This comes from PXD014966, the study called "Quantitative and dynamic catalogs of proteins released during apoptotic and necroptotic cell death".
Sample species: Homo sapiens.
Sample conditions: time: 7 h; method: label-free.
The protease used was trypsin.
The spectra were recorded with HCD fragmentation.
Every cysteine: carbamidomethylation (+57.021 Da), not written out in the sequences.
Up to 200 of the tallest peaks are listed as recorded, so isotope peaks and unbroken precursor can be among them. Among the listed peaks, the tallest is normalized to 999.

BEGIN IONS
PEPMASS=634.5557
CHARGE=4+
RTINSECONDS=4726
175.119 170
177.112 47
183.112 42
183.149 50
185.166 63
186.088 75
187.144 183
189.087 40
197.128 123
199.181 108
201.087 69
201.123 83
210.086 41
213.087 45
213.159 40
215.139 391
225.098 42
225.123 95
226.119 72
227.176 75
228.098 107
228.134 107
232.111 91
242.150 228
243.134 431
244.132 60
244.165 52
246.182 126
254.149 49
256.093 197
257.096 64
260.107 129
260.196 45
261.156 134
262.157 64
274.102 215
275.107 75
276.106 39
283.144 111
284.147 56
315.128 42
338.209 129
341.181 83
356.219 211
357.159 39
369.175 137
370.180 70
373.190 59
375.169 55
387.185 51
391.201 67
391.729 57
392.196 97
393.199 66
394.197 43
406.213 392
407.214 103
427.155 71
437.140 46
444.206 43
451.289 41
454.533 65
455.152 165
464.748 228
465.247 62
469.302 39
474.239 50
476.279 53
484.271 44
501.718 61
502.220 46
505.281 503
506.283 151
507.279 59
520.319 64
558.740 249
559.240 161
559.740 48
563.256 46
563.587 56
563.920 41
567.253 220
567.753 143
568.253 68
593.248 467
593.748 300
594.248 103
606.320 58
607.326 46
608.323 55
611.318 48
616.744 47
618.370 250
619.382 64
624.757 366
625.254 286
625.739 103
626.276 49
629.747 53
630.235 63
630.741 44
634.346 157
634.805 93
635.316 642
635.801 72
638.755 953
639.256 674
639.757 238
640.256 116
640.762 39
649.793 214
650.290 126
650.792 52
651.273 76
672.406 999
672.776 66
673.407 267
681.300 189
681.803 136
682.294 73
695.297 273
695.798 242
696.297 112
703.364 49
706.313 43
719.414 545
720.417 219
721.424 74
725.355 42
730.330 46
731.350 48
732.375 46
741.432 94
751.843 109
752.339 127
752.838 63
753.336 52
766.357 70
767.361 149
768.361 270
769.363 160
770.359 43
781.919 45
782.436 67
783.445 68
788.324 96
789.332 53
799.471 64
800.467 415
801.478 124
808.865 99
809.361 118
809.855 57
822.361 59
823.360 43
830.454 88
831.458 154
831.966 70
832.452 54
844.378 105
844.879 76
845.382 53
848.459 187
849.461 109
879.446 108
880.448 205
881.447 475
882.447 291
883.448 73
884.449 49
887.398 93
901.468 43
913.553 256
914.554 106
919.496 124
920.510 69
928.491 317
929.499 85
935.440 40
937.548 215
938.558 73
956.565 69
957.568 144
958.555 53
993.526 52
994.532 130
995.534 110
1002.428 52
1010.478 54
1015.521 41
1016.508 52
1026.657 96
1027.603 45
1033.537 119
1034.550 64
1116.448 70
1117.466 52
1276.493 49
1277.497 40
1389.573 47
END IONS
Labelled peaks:
mz,ion
638.755,b11(2+)
639.256,b11(2+) iso1
719.414,y6
505.281,y4
406.213,y3
695.297,b12(2+)
618.370,y5
558.740,b10(2+)
695.798,b12(2+) iso1
639.757,b11(2+) iso2
720.417,y6 iso1
848.459,y7
455.152,b4
559.240,b10(2+) iso1
506.283,y4 iso1
752.339,b13(2+) iso1
246.182,y2
919.496,y8
1033.537,y9
809.361,b14(2+) iso1
640.256,b11(2+) iso3
696.297,b12(2+) iso2
751.843,b13(2+)
849.461,y7 iso1
844.378,b15(2+)
407.214,y3 iso1
808.865,b14(2+)
788.324,b7
887.398,b8
830.454,y7-H2O
844.879,b15(2+) iso1
651.273,b6
721.424,y6 iso2
427.155,a4
630.235,b11-NH3(2+)
752.838,b13(2+) iso2
501.718,b9(2+)
373.190,internal LVC
563.587,b15(3+) iso1
789.332,b7 iso1
629.747,b11-H2O(2+)
845.382,b15(2+) iso2
753.336,b13(2+) iso3
1016.508,y9-NH3
1002.428,b9
474.239,internal TLVC
1276.493,b11
559.740,b10(2+) iso2
1389.573,b12
563.256,b15(3+)
502.220,b9(2+) iso1
437.140,b4-H2O
630.741,b11-NH3(2+) iso1
444.206,b8(2+)
315.128,internal NAE
1015.521,y9-H2O
563.920,b15(3+) iso2
1277.497,b11 iso1
Suggested sequence: DDSHPVHVDNCILNAETLVCVK [99%]
PTMs: only the fixed ones | Formula: C106H171N31O37S2 | Monoisotopic mass: 2534.1894 Da | Precursor error: +1.7 ppm | Matched intensity: 33% | Bond coverage: 16 of 21 | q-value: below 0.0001 | Source protein: Prolyl 3-hydroxylase 1 (P3H1, Q32P28) | Location: 581-602 | Neutral mass: 2534.194 Da
Apparently also in the isolation window: ELLLQPVTISR, charge 2, m/z 634.88; its peaks: y1 175.119, b2 243.134, b3 356.219, b4 469.302, y6 672.406, y7 800.467, y8 913.553